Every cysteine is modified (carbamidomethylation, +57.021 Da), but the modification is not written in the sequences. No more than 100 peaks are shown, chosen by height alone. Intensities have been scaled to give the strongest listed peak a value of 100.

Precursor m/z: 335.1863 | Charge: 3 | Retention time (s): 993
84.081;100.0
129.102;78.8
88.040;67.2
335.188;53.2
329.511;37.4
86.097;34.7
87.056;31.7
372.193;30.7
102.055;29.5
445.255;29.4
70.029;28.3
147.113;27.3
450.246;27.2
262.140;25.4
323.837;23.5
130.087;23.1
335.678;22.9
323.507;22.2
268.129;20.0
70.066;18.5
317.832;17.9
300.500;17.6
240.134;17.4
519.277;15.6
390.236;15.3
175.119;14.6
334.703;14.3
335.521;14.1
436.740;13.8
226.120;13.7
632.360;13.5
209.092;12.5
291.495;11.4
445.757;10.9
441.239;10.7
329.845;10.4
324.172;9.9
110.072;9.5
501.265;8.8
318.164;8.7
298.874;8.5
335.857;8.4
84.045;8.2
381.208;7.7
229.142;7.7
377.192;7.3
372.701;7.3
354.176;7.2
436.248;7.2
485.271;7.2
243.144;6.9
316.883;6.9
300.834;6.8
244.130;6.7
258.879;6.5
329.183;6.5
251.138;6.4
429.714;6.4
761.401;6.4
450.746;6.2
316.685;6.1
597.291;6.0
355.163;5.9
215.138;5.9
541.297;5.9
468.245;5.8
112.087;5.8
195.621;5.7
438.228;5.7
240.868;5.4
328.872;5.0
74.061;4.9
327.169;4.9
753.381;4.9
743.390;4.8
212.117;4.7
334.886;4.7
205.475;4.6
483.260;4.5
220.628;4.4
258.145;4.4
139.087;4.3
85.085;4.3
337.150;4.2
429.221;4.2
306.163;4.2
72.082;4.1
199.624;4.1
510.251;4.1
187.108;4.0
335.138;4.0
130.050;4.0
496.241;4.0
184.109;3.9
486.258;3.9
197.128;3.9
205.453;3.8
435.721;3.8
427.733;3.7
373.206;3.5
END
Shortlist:
  NKEIEKDK (0.99)
Mods: none
Matched intensity: 62%
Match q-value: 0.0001
Source protein: Structural maintenance of chromosomes protein 1A (SMC1A, Q14683)
Location: 246-253
Precursor neutral mass: 1002.537 Da
Order taken from the database: none
Annotated peaks:
74.061 y1++
84.045 immonium E-H2O
84.081 immonium K-NH3
85.085 immonium K-NH3 isotope
86.097 immonium L/I
87.056 a1+
88.040 immonium D
102.055 immonium E
129.102 y1-H2O+
130.087 y1-NH3+
147.113 y1+
187.108 y3-NH3++
195.621 y3++
226.120 b2-NH3+
243.144 b2+
244.130 y2-H2O+
251.138 y4-H2O++
262.140 y2+
316.685 y5++
329.183 parent-H2O+++
329.511 parent-NH3+++
329.845 parent-NH3+++ isotope
335.188 parent+++
335.521 parent+++ isotope
335.857 parent+++ 2nd isotope
354.176 b3-H2O+
355.163 b3-NH3+
372.193 b3+
381.208 y6++
390.236 y3+
429.221 b7++
436.248 y7-H2O++
436.740 y7-NH3++
445.255 y7++
445.757 y7++ isotope
468.245 b4-NH3+
485.271 b4+
486.258 internal-IEKD
501.265 y4-H2O+
519.277 y4+
597.291 b5-NH3+
632.360 y5+
743.390 y6-H2O+
761.401 y6+

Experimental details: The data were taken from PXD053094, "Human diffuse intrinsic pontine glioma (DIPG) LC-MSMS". organism=Homo sapiens. Conditions of this sample: material: anti-Flag immunoprecipitate from whole-cell lysate; extract: Flag affinity pull-down, SDS-PAGE gel bands. The proteins had been digested by trypsin. Note that the data were acquired on Q Exactive HF with HCD fragmentation.